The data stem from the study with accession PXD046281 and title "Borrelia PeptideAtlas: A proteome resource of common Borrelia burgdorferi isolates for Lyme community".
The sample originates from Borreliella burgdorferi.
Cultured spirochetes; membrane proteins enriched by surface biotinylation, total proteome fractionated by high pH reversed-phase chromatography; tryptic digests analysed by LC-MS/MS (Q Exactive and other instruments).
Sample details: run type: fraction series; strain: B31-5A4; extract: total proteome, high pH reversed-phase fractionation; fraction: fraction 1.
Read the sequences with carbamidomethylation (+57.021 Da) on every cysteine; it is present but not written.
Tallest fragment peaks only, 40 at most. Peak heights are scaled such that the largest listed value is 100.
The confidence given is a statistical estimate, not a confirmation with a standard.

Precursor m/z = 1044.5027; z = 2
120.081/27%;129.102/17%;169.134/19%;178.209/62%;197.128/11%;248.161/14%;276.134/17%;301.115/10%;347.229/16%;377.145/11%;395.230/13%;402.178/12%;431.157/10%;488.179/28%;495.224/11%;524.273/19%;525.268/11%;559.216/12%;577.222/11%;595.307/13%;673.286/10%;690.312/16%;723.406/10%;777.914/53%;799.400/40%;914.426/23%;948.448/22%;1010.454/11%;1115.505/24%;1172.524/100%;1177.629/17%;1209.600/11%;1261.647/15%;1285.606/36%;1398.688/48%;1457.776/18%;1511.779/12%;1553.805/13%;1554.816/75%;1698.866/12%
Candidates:
- EFNDAILIGSNN[+0.9840]GFAEFTK (almost certain)
Elemental formula: C94H138N22O32
Theoretical neutral mass: 2086.9848 Da
Cleavages seen: 11 of 18
Precursor neutral mass: 2086.991 Da
Stretches of unproven order: E1-A5, S10-N11, G13-F14, T18-K19
Explained peaks: 1172.524: y11, 1398.688: y13, 799.400: y7, 1285.606: y12, 488.179: b4-H2O, 120.081: imm(F), 1115.505: y10, 914.426: y8, 524.273: y4, 276.134: int(GFA), 129.102: y1-H2O, 690.312: b6, 248.161: y2, 395.230: y3, 595.307: y5, 559.216: b5-H2O, 1511.779: y14, 577.222: b5, 377.145: int(FND), 525.268: y4 isotope, 495.224: int(FAEF), 1010.454: y9-H2O, 673.286: b6-NH3, 301.115: int(NDA)